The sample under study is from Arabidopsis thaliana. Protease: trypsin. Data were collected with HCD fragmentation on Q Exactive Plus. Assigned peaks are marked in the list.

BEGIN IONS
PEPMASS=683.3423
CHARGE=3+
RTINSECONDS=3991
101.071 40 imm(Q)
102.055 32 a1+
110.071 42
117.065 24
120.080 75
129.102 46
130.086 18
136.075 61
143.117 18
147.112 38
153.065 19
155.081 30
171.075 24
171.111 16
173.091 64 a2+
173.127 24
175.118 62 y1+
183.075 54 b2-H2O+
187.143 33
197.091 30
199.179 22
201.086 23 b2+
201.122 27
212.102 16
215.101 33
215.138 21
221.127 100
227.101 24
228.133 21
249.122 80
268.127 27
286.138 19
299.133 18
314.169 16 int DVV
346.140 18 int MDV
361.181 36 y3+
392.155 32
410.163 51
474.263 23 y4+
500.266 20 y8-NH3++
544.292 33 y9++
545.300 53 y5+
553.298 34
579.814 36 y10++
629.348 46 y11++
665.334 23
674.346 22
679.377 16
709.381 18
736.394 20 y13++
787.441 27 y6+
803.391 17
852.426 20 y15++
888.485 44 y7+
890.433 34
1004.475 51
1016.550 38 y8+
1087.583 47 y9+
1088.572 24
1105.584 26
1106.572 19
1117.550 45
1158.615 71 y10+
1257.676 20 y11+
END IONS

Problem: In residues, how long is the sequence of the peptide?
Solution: The peptide has 19 residues.

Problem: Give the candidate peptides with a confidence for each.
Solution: EAGSTMDVVAAQTK(+114.04)AIADR (firm)

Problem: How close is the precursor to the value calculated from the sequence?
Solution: The m/z calculates to 683.3407, so the error is +2.3 ppm.